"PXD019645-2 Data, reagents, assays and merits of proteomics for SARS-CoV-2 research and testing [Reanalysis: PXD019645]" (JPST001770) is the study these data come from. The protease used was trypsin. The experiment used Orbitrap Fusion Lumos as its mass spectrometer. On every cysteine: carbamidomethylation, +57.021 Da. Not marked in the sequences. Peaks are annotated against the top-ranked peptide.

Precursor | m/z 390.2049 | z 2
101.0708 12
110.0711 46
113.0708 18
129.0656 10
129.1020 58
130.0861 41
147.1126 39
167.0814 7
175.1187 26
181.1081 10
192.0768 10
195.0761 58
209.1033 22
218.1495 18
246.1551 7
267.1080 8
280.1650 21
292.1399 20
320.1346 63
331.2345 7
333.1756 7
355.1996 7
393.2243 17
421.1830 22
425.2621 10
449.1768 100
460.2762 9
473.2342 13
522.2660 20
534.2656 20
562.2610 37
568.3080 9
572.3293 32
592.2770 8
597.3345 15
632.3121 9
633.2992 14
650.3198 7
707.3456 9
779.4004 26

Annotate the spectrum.
| m/z | ion |
|---|---|
| 101.0708 | Q immonium |
| 110.0711 | H immonium |
| 129.1020 | y1-H2O |
| 130.0861 | y1-NH3 |
| 147.1126 | y1 |
| 181.1081 | int AH-CO |
| 209.1033 | int AH |
| 218.1495 | y2 |
| 267.1080 | int HE |
| 292.1399 | a3 |
| 320.1346 | b3 |
| 331.2345 | y3 |
| 421.1830 | a4 |
| 449.1768 | b4 |
| 460.2762 | y4 |
| 534.2656 | a5 |
| 562.2610 | b5 |
| 597.3345 | y5 |
| 633.2992 | b6 |
| 779.4004 | precursor |

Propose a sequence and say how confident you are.
[Gln->pyro-Glu]-QAHELAK [secure]

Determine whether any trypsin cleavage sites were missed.
Zero missed sites.

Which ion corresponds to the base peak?
That's b4 at m/z 449.1768, in other words the first 4 residues (QAHE), charge 1+.

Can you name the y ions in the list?
y1, y2, y3, y4 and y5.

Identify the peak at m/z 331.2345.
It is y3 at m/z 331.2345: the last 3 residues (LAK), charge 1+.